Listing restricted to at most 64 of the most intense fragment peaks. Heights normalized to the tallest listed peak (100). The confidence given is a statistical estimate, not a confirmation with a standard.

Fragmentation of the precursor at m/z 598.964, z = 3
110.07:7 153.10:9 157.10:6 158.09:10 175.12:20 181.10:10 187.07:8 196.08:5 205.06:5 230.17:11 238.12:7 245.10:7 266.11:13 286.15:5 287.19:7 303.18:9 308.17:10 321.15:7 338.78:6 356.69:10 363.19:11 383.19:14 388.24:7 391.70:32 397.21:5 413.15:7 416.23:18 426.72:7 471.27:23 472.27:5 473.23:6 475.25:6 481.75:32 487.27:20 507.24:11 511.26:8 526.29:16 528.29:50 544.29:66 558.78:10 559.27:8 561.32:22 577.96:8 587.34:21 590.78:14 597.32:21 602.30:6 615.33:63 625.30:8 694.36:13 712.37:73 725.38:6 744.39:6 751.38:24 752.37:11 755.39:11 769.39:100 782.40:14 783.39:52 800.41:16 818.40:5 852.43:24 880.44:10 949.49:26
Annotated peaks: nothing assigned
Putative peptide: no reliable match

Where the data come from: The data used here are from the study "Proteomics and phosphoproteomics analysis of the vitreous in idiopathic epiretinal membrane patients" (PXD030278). Species: Homo sapiens. The peptides result from digestion with trypsin. Instrument: Orbitrap Exploris 480 (fragmentation by HCD).